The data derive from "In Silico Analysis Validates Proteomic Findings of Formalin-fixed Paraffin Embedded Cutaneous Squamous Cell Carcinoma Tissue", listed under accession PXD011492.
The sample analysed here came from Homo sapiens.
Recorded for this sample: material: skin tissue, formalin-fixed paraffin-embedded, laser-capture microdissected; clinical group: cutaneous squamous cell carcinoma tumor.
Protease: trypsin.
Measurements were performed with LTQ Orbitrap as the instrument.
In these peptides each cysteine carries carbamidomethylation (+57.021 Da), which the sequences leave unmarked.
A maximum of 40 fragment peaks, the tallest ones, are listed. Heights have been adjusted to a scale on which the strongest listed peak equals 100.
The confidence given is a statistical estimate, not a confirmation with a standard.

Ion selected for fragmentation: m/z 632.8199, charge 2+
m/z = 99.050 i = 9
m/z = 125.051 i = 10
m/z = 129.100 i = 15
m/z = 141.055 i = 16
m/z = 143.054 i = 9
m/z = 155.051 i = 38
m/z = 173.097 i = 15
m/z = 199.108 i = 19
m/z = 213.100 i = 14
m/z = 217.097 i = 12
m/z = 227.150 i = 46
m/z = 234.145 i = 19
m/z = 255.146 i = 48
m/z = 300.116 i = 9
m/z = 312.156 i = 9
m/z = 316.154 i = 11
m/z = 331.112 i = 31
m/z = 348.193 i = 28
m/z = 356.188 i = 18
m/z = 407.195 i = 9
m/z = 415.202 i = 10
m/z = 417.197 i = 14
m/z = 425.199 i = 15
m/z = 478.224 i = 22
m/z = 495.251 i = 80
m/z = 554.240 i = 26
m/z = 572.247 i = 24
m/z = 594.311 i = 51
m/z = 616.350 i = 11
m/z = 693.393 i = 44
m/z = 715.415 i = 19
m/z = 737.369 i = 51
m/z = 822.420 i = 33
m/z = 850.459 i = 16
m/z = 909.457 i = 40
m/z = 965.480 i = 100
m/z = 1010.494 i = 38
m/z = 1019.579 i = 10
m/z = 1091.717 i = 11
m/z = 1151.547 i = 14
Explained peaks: 234.145 y2, 348.193 y3, 495.251 y4, 594.311 y5, 693.393 y6, 822.420 y7, 909.457 y8, 1010.494 y9, 356.188 b3, 572.247 b5, 129.100 y1-H2O, 478.224 y4-NH3, 425.199 b4-H2O, 554.240 b5-H2O, 417.197 int(TSEV)
Leading candidate: [+26.0157]-LDTSEVVFNSK [85%]
Calculated mass: 1263.6347 Da | Mass error: -7.5 ppm | Matched intensity: 46% | Bond coverage: 8 of 10 | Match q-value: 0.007 | Source protein: Galectin-7 (LGALS7, P47929) | Residues: 55-65 | Species: Homo sapiens | Measured neutral mass: 1263.625 Da | Stretches of unproven order: L1-D2, S10-K11